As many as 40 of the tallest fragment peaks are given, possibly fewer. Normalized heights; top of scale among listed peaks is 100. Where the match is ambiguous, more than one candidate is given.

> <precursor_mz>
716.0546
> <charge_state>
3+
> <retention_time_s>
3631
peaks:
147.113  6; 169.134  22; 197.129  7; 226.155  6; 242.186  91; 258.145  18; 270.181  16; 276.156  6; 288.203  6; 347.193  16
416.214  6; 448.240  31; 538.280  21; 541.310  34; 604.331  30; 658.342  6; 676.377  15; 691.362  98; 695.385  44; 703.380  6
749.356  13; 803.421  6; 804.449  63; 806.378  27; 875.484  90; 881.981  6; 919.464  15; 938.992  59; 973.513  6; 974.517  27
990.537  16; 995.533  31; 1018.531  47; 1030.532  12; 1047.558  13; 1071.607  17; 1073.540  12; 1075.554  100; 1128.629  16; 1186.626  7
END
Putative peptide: [+57.0215]-VLDRPGPPEGPVAISGVTAEK 80%
Measured neutral mass: 2145.142 Da
Peak labels: y1 at 147.113; y2 at 276.156; y3 at 347.193; y4 at 448.240; y6 at 604.331; y7 at 691.362; y8 at 804.449; y9 at 875.484; y11 at 1071.607; y12 at 1128.629; y17++ at 803.421; y19++ at 938.992; y20++ at 995.533; b2 at 270.181; b4 at 541.310; b6 at 695.385; b9 at 1018.531; b10 at 1075.554; b10++ at 538.280; y2-H2O at 258.145; a2 at 242.186; a9 at 990.537; a10 at 1047.558; int PV-CO at 169.134; int PV at 197.129

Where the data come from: The sample originates from Mus musculus. Experimental condition: material: soleus muscle fiber sarcoplasm, laser-microdissected; extract: tryptic digest. The enzyme used for digestion was trypsin. Measured on Q Exactive.